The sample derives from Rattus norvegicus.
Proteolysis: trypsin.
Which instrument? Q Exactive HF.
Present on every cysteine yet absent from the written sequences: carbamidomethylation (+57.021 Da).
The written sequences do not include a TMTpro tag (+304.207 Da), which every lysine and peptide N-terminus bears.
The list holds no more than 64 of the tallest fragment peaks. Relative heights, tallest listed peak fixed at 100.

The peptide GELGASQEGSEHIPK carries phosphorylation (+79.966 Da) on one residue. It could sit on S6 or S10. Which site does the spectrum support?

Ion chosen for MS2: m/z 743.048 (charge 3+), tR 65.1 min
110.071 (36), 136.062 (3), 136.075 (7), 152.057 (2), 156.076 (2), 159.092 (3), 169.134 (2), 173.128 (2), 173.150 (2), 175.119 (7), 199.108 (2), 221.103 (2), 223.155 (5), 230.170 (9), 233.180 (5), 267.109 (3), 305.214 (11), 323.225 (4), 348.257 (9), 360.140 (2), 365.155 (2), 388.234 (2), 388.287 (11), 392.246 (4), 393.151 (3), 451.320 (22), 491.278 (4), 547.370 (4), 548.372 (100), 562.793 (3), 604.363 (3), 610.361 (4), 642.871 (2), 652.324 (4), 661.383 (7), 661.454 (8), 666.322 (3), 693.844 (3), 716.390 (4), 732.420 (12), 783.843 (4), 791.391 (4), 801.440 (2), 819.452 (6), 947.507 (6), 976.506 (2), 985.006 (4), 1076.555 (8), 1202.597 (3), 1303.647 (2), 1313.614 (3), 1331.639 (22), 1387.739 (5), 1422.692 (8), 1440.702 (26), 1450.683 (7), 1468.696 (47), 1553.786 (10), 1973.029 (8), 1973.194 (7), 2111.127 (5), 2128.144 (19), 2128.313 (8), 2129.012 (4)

A modification at S10 accounts for b6 at 819.452, b7 at 947.507 and b8 at 1076.555, whereas one at S6 does not. Result: site S10, GELGASQEGS[+79.9663]EHIPK.

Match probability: 0.99
Fragment assignments:
m/z 548.37: y2
m/z 1468.70: b12-H3PO4
m/z 110.07: H immonium
m/z 1331.64: b11-H3PO4
m/z 451.32: y1
m/z 732.42: b5
m/z 305.21: tag ion
m/z 661.45: y3
m/z 1076.56: b8
m/z 661.38: b4
m/z 947.51: b7
m/z 819.45: b6
m/z 783.84: b12++
m/z 791.39: b13-H3PO4++
m/z 491.28: b2
m/z 1202.60: b10-H3PO4
m/z 604.36: b3
m/z 267.11: internal EH
m/z 801.44: b6-H2O